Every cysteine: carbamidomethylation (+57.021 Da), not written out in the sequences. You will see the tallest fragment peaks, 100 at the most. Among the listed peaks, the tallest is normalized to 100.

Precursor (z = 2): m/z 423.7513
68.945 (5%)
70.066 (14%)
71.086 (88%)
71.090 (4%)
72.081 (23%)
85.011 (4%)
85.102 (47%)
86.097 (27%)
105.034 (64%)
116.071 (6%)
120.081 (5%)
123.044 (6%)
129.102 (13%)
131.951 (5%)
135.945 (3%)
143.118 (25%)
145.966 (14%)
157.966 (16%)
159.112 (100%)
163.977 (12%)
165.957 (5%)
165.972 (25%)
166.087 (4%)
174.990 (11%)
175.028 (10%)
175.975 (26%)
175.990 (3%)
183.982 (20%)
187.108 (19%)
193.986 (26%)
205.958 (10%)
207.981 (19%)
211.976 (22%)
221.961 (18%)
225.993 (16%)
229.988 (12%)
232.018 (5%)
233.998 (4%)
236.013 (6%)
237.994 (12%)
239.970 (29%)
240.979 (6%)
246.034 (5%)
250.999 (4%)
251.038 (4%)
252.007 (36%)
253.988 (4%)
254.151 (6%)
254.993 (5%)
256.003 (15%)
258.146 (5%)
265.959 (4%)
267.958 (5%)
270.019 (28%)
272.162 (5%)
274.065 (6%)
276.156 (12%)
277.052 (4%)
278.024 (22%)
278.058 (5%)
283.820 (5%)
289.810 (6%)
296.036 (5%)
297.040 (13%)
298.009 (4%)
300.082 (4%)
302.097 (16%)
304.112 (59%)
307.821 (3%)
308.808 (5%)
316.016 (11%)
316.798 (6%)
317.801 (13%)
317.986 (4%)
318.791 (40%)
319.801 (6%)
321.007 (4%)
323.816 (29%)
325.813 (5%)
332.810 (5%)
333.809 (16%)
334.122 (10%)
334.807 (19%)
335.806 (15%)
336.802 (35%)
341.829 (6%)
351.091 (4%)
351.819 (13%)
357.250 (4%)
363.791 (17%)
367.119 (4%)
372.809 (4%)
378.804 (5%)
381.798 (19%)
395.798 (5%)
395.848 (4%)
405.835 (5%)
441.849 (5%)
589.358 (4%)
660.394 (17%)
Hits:
1. SVASLIEK (confidence 80%)
2. none of these (confidence 20%)
Matched peaks: y(2) 276.156 | y(5) 589.358 | y(6) 660.394 | b(2) 187.108 | b(3) 258.146 | y(1)-H2O 129.102 | a(2) 159.112 | imm(V) 72.081 | imm(L/I) 86.097

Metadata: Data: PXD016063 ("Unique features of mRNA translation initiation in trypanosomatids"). Organisms in this study: Leishmania tarentolae and Trypanosoma cruzi strain CL Brener. Proteolysis: trypsin. Instrument = Q Exactive.